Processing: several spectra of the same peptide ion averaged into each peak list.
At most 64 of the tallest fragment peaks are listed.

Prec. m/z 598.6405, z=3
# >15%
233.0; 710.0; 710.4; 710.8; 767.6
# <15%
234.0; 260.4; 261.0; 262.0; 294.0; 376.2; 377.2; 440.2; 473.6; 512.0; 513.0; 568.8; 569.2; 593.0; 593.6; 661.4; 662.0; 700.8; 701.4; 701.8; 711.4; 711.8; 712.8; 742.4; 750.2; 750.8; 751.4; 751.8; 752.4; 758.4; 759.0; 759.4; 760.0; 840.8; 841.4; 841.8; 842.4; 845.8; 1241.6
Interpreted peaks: 233.0 is a2; 261.0 is b2; 376.2 is b3; 377.2 is b3 isotope; 710.0 is y13++; 767.6 is y14++; 841.4 is y15++
Sequence: LFDPNATGVVNKDEFK
Assignment confidence: 99%
Molecular formula: C81H124N20O26
Explained intensity: 58%
Cleavages seen: 3 of 15
Order not fixed by the main ion series: P4-K16

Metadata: The sample originates from Danio rerio. Fragmentation = CID. Fragment masses are of low resolution, good to about 0.5 m/z.